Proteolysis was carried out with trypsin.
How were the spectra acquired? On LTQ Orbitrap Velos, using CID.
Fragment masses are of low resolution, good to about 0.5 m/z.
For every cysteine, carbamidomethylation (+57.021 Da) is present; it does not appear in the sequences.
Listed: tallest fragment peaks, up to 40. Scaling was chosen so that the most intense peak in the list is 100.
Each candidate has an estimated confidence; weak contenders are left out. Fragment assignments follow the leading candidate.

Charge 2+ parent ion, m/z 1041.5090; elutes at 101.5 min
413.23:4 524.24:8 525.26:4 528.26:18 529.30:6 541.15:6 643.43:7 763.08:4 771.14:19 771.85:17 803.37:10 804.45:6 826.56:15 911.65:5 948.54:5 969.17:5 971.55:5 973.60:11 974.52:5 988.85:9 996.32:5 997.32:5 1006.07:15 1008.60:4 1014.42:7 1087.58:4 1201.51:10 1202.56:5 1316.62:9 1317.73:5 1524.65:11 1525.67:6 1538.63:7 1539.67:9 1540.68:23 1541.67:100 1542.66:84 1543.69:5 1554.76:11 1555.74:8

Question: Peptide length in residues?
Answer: Its length is 18 residues.

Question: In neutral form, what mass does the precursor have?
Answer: A neutral mass of 2081.003 Da follows from (m/z − 1.00728) × 2.

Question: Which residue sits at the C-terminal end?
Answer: K (lysine).

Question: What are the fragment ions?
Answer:
m/z 524.24: b(5)-17
m/z 525.26: b(5)-17 iso1
m/z 528.26: y(4)
m/z 529.30: y(4) iso1
m/z 541.15: b(5)
m/z 643.43: y(5)
m/z 771.85: y(13)(2+)
m/z 803.37: y(6)
m/z 804.45: y(6) iso1
m/z 826.56: y(14)-18(2+)
m/z 973.60: y(8)
m/z 974.52: y(8) iso1
m/z 1087.58: y(9)
m/z 1201.51: y(10)
m/z 1202.56: y(10) iso1
m/z 1316.62: y(11)
m/z 1317.73: y(11) iso1
m/z 1524.65: y(13)-17
m/z 1525.67: y(13)-17 iso1
m/z 1541.67: y(13)
m/z 1542.66: y(13) iso1
m/z 1554.76: b(14)
m/z 1555.74: b(14) iso1

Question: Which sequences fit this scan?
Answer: {"GLELQPQDNNGLCDPYIK[+8.0142]": "firm"}

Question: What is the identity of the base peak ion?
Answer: The peak at m/z 1541.67 is y(13): the last 13 residues (PQDNNGLCDPYIK), charge 1+.

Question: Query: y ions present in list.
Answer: y4, y5, y6, y8, y9, y10, y11 and y13.